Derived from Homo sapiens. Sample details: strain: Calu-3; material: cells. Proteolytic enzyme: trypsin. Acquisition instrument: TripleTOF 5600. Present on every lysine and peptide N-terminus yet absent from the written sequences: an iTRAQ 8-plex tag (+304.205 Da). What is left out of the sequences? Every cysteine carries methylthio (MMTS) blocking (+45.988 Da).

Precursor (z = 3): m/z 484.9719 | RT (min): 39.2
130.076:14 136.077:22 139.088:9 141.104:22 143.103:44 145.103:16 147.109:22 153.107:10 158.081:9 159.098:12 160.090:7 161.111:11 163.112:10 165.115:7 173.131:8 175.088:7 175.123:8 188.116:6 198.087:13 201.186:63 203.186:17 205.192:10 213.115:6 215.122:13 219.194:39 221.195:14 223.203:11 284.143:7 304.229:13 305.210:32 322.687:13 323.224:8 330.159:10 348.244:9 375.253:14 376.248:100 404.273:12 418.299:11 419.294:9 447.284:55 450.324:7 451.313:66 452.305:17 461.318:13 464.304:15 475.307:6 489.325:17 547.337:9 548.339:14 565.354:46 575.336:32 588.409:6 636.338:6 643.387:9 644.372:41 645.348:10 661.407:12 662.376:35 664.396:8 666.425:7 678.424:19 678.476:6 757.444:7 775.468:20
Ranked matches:
  AAQSLLNK (confidence 0.99)
Elemental formula: C50[13C]14H113N17[15N]2O18
Calculated monoisotopic mass: 1451.8921 Da
Error: +1.2 ppm
Backbone bonds with an ion: 7 of 7
Precursor neutral mass: 1451.894 Da
Residues the ladder does not order: none
Peak labels:
305.21 → cleaved tag
376.25 → b1
419.29 → a2
447.28 → b2
451.31 → y1
547.34 → a3
548.34 → y2-NH3
565.35 → y2
575.34 → b3
644.37 → b4-H2O
645.35 → b4-NH3
661.41 → y3-NH3
662.38 → b4
757.44 → b5-H2O
775.47 → b5